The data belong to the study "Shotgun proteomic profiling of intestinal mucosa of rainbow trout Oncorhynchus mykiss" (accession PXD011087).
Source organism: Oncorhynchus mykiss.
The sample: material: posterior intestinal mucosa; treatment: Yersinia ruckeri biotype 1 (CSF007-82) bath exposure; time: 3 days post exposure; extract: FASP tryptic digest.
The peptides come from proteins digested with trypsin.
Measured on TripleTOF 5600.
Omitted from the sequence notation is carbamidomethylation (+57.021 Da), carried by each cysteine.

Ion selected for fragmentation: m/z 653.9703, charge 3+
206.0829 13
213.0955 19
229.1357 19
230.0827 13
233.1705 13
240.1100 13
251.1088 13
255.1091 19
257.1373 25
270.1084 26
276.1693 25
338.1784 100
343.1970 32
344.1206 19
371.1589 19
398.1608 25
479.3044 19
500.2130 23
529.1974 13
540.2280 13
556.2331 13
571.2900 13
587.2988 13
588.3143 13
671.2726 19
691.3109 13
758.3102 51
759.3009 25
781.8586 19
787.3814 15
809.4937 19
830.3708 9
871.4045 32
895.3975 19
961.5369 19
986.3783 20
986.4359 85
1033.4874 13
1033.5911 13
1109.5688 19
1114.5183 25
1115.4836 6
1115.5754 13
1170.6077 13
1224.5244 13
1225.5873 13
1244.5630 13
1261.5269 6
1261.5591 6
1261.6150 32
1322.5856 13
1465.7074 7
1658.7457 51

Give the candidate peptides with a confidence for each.
AVMPDGQFKDISMSDYR (99%)

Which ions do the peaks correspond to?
{"338.1784": "y_2", "671.2726": "y_5", "758.3102": "y_6", "871.4045": "y_7", "986.4359": "y_8", "1114.5183": "y_9", "1658.7457": "y_14", "895.3975": "y_15^2", "1244.5630": "y_10-17", "270.1084": "internal PDG"}